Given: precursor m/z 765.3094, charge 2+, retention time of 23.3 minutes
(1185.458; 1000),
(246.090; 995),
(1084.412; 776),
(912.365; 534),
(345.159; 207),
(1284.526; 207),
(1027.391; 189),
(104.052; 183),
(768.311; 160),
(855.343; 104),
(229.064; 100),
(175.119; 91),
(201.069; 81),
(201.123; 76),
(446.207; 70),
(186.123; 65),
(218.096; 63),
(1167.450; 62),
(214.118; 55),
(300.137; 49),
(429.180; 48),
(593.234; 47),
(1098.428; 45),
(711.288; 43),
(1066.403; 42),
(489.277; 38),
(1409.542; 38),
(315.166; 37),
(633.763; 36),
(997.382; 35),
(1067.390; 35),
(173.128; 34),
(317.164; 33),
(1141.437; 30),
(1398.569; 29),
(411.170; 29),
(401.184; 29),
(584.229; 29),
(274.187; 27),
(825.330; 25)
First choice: MNVTGDGSGC(cys)NTVR - very likely, 90%
Modifications: cysteinylation on C10
Elemental formula: C56H96N20O24S3
Mass error: -1.7 ppm
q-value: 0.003
Assigned peaks: 104.052 immonium M, 173.128 int(VT-CO), 175.119 y1+, 186.123 int(NV-CO), 201.123 int(VT), 214.118 int(NV), 218.096 a2+, 229.064 b2-NH3+, 246.090 b2+, 274.187 y2+, 315.166 int(NVT), 317.164 a3+, 345.159 b3+, 429.180 b4-NH3+, 446.207 b4+, 489.277 y4+, 584.229 y11-H2O++, 593.234 y11++, 633.763 y12-H2O++, 711.288 y5+, 768.311 y6+, 855.343 y7+, 912.365 y8+, 1027.391 y9+, 1066.403 y10-H2O+, 1067.390 y10-NH3+, 1084.412 y10+, 1167.450 y11-H2O+, 1185.458 y11+, 1284.526 y12+, 1398.569 y13+

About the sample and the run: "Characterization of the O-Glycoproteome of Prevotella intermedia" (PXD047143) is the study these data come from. Species: Prevotella intermedia ATCC 25611 = DSM 20706. Digestion: trypsin. What were the spectra measured on? Orbitrap Fusion Lumos.